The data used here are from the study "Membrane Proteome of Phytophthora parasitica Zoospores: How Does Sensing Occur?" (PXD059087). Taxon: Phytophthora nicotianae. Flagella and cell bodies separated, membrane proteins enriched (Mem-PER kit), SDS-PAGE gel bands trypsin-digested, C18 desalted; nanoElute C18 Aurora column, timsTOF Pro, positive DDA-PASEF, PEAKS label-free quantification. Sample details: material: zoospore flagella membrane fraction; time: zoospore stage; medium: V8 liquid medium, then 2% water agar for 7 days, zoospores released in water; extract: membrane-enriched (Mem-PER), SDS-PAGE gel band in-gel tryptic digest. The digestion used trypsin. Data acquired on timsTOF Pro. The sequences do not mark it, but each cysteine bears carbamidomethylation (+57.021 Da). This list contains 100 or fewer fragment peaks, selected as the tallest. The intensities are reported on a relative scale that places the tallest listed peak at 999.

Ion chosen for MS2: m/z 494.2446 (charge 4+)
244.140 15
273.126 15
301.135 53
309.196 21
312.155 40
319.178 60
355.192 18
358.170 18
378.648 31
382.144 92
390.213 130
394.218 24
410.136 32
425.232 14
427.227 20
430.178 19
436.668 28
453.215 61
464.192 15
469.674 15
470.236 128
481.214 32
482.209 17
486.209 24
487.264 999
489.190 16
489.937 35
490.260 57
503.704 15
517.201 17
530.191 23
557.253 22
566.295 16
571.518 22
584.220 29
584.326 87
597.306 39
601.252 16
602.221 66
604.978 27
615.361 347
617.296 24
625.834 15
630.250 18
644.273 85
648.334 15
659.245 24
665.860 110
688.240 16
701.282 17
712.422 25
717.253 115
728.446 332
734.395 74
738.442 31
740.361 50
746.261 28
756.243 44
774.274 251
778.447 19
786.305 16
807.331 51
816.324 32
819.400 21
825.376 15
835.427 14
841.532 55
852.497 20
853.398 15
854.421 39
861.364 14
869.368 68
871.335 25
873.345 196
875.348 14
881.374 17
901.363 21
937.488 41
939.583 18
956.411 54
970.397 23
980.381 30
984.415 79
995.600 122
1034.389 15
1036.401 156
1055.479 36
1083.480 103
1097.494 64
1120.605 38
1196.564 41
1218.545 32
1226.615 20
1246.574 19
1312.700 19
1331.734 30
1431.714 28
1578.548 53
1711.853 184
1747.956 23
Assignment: YVDEHYGDGPILKPASGR, probability 90%
Modified residues: none; Formula: C88H132N24O28; Error: -7.6 ppm; Cleavages seen: 12 of 17; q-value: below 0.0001; Precursor neutral mass: 1972.949 Da; Order taken from the database: Y1-V2, D3-E4, G7-D8, S16-R18
Matched peaks: y5 at 487.264 | y6 at 615.361 | y7 at 728.446 | y16 at 1711.853 | b9 at 1036.401 | y4 at 390.213 | y5-NH3 at 470.236 | y10 at 995.600 | y13++ at 665.860 | y12++ at 584.326 | b5 at 644.273 | y14++ at 734.395 | y3 at 319.178 | y8 at 841.532 | b6 at 807.331 | y14+++ at 489.937 | b15-H2O++ at 819.400 | int(EHY) at 430.178 | y13-H2O at 1312.700 | y5++ at 244.140